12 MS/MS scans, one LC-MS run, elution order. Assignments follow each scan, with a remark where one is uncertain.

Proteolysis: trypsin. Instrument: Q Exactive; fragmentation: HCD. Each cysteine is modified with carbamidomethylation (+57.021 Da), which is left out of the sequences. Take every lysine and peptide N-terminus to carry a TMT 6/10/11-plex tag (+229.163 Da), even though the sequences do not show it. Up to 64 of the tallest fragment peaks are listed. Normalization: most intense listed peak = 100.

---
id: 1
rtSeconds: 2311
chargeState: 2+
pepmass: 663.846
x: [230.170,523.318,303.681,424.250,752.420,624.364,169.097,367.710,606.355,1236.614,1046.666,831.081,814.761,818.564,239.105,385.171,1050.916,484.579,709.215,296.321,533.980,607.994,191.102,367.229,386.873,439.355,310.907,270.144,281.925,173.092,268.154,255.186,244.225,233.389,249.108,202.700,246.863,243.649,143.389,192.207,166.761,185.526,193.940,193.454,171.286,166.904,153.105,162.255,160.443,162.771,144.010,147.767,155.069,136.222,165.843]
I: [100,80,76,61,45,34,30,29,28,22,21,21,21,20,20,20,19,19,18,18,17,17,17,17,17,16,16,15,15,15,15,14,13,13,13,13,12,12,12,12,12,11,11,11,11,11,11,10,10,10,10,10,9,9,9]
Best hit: HGVTQPAAETS - outside chance
Precursor neutral mass: 1325.677 Da
Fragment ions:
cleaved tag 230.170
b(1) 367.229
b(5)-H2O 2+ 367.710
b(2) 424.250
b(3) 523.318
b(4)-H2O 606.355
b(4) 624.364
b(5) 752.420

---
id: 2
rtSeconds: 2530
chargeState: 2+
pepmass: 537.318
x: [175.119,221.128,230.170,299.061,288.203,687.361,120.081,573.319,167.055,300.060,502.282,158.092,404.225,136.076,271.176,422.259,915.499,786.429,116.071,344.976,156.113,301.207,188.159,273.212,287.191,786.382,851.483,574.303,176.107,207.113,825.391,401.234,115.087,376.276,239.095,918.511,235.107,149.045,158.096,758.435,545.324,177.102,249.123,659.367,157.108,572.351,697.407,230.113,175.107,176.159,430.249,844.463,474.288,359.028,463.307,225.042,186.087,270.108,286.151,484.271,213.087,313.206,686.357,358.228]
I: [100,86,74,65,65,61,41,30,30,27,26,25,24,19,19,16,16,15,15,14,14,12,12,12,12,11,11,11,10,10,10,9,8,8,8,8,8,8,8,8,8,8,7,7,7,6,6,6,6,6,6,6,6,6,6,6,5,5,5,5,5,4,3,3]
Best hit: GNTANVIR - probable
Monoisotopic mass: 1072.6192 Da
Bond coverage: 7 of 7
Precursor neutral mass: 1072.621 Da
Order taken from the database: none
Fragment ions:
y(1)-H2O 157.108
y(1)-NH3 158.092
y(1) 175.119
cleaved tag 230.170
y(2)-NH3 271.176
b(1) 287.191
y(2) 288.203
b(2) 401.234
a(3) 474.288
b(3)-H2O 484.271
b(3) 502.282
a(4) 545.324
y(5) 572.351
b(4) 573.319
a(5) 659.367
b(5) 687.361
a(6) 758.435
b(6) 786.429

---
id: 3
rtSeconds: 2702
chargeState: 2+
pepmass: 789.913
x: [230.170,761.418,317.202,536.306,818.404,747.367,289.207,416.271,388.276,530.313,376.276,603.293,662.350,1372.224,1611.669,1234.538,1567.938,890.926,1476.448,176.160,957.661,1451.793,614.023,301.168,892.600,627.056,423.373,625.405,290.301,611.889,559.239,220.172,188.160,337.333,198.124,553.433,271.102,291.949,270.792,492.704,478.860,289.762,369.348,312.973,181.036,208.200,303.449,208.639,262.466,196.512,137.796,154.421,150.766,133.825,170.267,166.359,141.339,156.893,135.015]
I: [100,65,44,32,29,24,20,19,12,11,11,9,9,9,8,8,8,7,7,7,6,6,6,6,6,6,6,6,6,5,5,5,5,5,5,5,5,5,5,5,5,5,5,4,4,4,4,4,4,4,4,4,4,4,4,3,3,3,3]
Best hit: unassigned
Precursor neutral mass: 1577.811 Da

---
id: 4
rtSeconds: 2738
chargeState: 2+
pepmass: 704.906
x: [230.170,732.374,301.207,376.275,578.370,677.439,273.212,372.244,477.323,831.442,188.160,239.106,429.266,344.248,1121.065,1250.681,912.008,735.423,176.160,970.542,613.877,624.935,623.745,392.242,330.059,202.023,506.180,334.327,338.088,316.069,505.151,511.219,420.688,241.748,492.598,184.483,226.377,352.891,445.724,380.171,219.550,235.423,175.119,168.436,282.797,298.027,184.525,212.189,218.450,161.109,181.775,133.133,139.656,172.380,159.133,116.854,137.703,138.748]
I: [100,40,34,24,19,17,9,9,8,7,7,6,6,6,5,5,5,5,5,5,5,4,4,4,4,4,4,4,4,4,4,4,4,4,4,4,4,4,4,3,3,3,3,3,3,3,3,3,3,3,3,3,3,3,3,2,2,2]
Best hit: AAGTSDVTTK - probable
Monoisotopic mass: 1407.7975 Da
Bond coverage: 7 of 9
Precursor neutral mass: 1407.797 Da
Order taken from the database: T4-D6
Fragment ions:
cleaved tag 230.170
a(1) 273.212
b(1) 301.207
a(2) 344.248
b(2) 372.244
y(1) 376.275
b(3) 429.266
y(2) 477.323
y(3) 578.370
y(4) 677.439
b(6) 732.374
b(7) 831.442

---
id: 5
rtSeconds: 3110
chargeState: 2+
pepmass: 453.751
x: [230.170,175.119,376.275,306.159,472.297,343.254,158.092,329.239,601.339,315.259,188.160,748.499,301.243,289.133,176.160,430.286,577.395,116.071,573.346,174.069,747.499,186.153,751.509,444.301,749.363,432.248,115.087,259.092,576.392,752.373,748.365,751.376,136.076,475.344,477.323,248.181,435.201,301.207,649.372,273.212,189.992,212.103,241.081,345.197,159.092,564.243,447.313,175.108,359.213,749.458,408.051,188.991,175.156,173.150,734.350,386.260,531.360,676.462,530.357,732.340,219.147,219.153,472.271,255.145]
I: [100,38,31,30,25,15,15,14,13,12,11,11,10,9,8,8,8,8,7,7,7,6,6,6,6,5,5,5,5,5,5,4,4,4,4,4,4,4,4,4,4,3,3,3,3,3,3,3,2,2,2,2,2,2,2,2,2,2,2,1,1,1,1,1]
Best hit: unknown
Precursor neutral mass: 905.487 Da

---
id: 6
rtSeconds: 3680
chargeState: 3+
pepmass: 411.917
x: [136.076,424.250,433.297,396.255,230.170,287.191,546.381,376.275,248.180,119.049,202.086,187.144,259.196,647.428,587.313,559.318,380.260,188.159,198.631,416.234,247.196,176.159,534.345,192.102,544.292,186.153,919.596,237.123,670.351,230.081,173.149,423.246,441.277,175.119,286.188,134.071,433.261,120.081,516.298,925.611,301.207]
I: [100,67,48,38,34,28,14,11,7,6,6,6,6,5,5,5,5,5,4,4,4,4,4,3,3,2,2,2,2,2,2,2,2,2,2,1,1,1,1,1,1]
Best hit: GHYTIGK - probable
Monoisotopic mass: 1232.7283 Da
Bond coverage: 6 of 6
Precursor neutral mass: 1232.729 Da
Order taken from the database: none
Fragment ions:
immonium Y 136.076
cleaved tag 230.170
a(1) 259.196
b(1) 287.191
y(1) 376.275
a(2) 396.255
b(2) 424.250
y(2) 433.297
y(3) 546.381
a(3) 559.318
b(3) 587.313
y(4) 647.428
b(4)-H2O 670.351

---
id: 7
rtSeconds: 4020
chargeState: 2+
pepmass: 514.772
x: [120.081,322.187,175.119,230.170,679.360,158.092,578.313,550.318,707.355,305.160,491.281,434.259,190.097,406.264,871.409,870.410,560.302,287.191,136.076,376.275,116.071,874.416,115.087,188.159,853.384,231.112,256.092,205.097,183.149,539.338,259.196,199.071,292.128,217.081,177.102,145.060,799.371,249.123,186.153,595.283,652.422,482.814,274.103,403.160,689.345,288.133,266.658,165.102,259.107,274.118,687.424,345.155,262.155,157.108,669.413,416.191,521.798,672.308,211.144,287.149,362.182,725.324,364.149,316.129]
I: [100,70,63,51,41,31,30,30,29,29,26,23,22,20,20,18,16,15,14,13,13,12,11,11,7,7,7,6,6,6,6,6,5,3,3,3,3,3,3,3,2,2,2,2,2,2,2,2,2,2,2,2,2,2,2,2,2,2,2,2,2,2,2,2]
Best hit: GFGSEFR - favoured
Precursor neutral mass: 1027.529 Da
Fragment ions:
immonium F 120.081
int(GS) 145.060
y(1)-H2O 157.108
y(1)-NH3 158.092
y(1) 175.119
int(FG-CO) 177.102
int(SE-H2O) 199.071
int(FG) 205.097
int(SE) 217.081
cleaved tag 230.170
int(GSE-H2O) 256.092
a(1) 259.196
int(GSE) 274.103
int(FGS-H2O) 274.118
b(1) 287.191
int(FGS) 292.128
y(2)-NH3 305.160
y(2) 322.187
int(SEF) 364.149
a(2) 406.264
b(2) 434.259
b(3) 491.281
a(4) 550.318
b(4)-H2O 560.302
b(4) 578.313
y(5) 595.283
a(5) 679.360
b(5)-H2O 689.345
b(5) 707.355
y(6)-NH3 725.324

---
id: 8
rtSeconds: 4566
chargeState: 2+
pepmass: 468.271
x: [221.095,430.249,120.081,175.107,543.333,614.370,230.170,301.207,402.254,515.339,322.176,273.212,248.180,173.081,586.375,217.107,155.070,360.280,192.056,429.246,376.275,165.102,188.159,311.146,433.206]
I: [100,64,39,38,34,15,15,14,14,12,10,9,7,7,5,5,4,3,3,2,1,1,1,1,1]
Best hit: no confident match
Precursor neutral mass: 934.527 Da

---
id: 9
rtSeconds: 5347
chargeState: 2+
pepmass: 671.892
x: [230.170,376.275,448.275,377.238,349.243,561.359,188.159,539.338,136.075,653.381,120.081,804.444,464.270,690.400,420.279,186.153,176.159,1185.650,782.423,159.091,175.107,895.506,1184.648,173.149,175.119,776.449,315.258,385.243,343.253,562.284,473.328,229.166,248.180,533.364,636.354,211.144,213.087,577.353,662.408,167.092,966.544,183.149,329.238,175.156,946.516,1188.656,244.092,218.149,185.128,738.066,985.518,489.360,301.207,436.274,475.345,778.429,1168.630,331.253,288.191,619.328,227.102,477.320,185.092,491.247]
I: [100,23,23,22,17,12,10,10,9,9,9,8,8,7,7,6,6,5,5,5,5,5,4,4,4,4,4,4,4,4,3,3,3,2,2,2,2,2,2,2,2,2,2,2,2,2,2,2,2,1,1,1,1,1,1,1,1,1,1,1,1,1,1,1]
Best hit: FALENYK - probable
Monoisotopic mass: 1341.7698 Da
Bond coverage: 6 of 6
Precursor neutral mass: 1341.769 Da
Order taken from the database: none
Fragment ions:
immonium F 120.081
immonium Y 136.075
int(AL) 185.128
cleaved tag 230.170
int(EN) 244.092
a(1) 349.243
y(1) 376.275
b(1) 377.238
a(2) 420.279
b(2) 448.275
a(3) 533.364
y(2) 539.338
b(3) 561.359
y(3)-NH3 636.354
y(3) 653.381
a(4) 662.408
b(4) 690.400
a(5) 776.449
y(4) 782.423
b(5) 804.444
y(5) 895.506
y(6) 966.544

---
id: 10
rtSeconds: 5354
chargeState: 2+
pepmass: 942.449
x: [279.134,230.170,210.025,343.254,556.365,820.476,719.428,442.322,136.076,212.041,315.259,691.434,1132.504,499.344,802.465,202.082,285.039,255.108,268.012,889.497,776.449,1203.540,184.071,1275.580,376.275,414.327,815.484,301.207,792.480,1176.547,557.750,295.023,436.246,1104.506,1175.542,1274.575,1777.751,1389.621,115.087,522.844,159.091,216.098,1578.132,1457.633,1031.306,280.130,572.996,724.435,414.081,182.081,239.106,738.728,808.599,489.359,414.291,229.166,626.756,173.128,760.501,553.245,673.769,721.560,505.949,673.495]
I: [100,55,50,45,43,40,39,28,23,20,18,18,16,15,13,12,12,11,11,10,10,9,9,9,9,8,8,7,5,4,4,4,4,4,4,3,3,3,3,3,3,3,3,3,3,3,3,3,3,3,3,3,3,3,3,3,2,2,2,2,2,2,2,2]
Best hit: unknown
Precursor neutral mass: 1882.883 Da

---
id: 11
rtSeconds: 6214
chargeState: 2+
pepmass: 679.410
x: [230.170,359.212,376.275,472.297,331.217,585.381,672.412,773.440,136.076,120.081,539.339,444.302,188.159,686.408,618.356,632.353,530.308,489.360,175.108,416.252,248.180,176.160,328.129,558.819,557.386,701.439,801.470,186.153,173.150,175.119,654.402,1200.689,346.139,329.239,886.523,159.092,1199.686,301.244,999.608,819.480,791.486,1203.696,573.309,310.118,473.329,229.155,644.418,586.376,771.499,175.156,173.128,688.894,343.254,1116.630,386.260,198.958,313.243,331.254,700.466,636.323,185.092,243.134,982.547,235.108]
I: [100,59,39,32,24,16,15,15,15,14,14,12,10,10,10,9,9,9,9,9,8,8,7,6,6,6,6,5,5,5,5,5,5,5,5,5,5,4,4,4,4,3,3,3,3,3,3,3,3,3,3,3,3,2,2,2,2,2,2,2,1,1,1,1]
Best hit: ELLSFYK - probable
Monoisotopic mass: 1356.8059 Da
Bond coverage: 6 of 6
Precursor neutral mass: 1356.805 Da
Order taken from the database: none
Fragment ions:
immonium F 120.081
immonium Y 136.076
cleaved tag 230.170
int(SF) 235.108
a(1) 331.217
b(1) 359.212
y(1) 376.275
a(2) 444.302
b(2) 472.297
y(2) 539.339
a(3) 557.386
b(3) 585.381
a(4) 644.418
b(4)-H2O 654.402
b(4) 672.412
y(3) 686.408
y(4) 773.440
a(5) 791.486
b(5)-H2O 801.470
b(5) 819.480
y(5) 886.523
b(6) 982.547
y(6) 999.608

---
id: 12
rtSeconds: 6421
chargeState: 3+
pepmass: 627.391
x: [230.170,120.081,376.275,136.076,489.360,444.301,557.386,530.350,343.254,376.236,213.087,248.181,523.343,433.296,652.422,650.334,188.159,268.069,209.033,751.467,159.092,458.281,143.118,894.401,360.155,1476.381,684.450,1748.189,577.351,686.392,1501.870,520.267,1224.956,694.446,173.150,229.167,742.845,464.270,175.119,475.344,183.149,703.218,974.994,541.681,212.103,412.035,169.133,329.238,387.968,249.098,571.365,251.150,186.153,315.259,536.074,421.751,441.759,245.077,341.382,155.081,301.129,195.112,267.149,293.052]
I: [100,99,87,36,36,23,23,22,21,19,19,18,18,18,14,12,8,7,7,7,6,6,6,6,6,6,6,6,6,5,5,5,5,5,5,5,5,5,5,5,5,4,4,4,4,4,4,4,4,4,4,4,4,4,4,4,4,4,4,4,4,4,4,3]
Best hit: LTLHGLVQHYIK - probable
Monoisotopic mass: 1879.1449 Da
Bond coverage: 8 of 11
Precursor neutral mass: 1879.151 Da
Order taken from the database: L6-H9
Fragment ions:
immonium Y 136.076
cleaved tag 230.170
a(1) 315.259
b(1) 343.254
b(5) 2+ 376.236
y(1) 376.275
b(2) 444.301
y(2) 489.360
b(3) 557.386
y(3) 652.422
b(4) 694.446
b(5) 751.467